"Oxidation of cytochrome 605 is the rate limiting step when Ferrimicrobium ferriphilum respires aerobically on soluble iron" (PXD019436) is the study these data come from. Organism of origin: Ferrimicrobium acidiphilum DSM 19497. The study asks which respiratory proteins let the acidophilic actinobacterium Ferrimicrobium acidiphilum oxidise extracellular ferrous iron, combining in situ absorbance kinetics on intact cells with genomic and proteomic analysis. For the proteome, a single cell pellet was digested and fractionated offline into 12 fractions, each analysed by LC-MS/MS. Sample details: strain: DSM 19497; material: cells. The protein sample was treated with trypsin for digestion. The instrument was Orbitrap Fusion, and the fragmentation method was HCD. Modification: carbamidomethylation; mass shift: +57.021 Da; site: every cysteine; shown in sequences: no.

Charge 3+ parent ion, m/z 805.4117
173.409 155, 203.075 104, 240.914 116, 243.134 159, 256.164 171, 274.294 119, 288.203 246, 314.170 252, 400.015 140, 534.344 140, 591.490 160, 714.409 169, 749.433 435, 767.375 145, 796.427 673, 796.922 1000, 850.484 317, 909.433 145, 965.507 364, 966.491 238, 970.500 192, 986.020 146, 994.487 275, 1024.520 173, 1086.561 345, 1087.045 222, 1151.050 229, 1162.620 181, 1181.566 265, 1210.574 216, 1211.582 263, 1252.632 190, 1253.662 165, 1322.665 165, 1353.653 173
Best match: LEALSVEHSPVADTDTGSALVFR
Reliability: 99%
Modified residues: none
Explained intensity: 40%
From protein: Metallothiol transferase FosB (fosB, A0A0D8FT13)
Species: Ferrimicrobium acidiphilum
Neutral mass: 2413.213 Da
Identified fragments: 534.344 -> y4, 749.433 -> y7, 850.484 -> y8, 965.507 -> y9, 1181.566 -> y11, 1252.632 -> y12, 994.487 -> y19++, 1086.561 -> y21++, 1151.050 -> y22++, 243.134 -> b2, 314.170 -> b3, 966.491 -> b9, 1162.620 -> b11